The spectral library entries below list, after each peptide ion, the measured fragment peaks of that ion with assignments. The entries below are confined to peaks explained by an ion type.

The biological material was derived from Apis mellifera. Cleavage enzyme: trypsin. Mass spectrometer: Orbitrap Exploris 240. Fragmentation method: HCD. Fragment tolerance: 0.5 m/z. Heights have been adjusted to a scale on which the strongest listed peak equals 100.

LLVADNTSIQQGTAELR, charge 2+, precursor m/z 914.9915
(175.24, 30) [y1]
(199.26, 84) [a2]
(227.19, 100) [b2]
(288.27, 40) [y2]
(326.26, 27) [b3]
(417.31, 14) [y3]
(646.46, 29) [y6]
(647.41, 15) [y6 M+1]
(774.53, 21) [y7]
(775.42, 13) [y7 M+1]
(885.55, 15) [y8-NH3]
(902.55, 40) [y8]
(1015.60, 19) [y9]
(1102.70, 22) [y10]
(1203.74, 14) [y11]
(1317.81, 10) [y12]
(1432.87, 12) [y13]
(1503.84, 14) [y14]
Conf.: firm, 99%